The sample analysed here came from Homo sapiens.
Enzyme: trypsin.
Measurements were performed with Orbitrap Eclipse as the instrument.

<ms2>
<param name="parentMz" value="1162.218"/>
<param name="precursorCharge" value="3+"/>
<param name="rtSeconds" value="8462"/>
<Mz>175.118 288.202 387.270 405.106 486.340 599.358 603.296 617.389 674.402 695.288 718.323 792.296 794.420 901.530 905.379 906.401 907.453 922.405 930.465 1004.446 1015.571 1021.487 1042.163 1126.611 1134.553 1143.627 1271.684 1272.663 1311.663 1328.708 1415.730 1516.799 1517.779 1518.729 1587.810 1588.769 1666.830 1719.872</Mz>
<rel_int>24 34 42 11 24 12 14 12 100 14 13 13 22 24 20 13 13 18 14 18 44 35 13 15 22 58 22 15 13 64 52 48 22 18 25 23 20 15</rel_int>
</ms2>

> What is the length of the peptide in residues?
31 residues.

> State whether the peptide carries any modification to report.
Yes, this peptide has carbamidomethylation on C13.

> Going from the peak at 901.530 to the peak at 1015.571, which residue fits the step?
A residue mass of 114.043, that of asparagine (N), matches the observed gap of 114.041.

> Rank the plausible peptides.
GFDPFMNLVIDEC[Carbamidomethyl]VEMATSGQQNNIGMVVIR
Confidence: 0.99
Next best: none

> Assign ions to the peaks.
y1 (175.118), y2 (288.202), y3 (387.270), y4 (486.340), y5 (617.389), y6 (674.402), y8 (901.530), y9 (1015.571), y10 (1143.627), y11 (1271.684), y12 (1328.708), y13 (1415.730), y14 (1516.799), y15 (1587.810), y15²⁺ (794.420), b6 (695.288), b8 (922.405), b9 (1021.487), b10 (1134.553), y10-NH3 (1126.611), y12-NH3 (1311.663), b7-NH3 (792.296), b8-NH3 (905.379), b9-NH3 (1004.446), internal-DEC[Carbamidomethyl] (405.106), internal-PFMNL (603.296)

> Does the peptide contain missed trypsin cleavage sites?
There are none.

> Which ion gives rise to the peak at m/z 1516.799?
Peak at m/z 1516.799, assigned y14: the last 14 residues (TSGQQNNIGMVVIR), charge 1+.

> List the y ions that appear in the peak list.
y1, y2, y3, y4, y5, y6, y8, y9, y10, y11, y12, y13, y14 and y15.